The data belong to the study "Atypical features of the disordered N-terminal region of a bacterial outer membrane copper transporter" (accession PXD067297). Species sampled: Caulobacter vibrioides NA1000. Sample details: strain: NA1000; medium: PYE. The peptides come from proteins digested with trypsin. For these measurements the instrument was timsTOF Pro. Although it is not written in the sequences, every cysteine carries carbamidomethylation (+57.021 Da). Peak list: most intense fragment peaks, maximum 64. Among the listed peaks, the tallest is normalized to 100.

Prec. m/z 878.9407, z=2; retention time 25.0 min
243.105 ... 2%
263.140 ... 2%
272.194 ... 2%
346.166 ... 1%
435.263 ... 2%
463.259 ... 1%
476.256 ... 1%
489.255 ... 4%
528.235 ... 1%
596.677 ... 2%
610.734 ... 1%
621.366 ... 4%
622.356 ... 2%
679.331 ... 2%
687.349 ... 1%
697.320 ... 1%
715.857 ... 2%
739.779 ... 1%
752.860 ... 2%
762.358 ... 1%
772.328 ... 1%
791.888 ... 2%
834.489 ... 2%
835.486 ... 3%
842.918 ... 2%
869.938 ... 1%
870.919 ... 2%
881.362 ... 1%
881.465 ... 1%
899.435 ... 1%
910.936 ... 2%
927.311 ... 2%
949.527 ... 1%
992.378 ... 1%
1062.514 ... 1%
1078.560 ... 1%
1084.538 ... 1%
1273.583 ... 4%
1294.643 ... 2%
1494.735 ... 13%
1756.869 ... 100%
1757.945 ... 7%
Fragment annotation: 263.140 is b2, 435.263 is a4, 463.259 is b4, 621.366 is y5, 679.331 is b6, 715.857 is b13-17^2+, 834.489 is y7, 869.938 is precursor-18^2+, 949.527 is y8, 1078.560 is y9, 1294.643 is y11, 1494.735 is y13
Assignment: YVTVTDEDGRPLTYK
ID confidence: very likely
Modifications: none
Formula: C78H121N19O27
Mass error: -0.6 ppm
Backbone bonds with an ion: 6 of 14
Precursor neutral mass: 1755.867 Da
Peptide ends: one end was not made by the enzyme
Order taken from the database: Y1-V2, T3-V4, T5-D6, G9-R10, P11-K15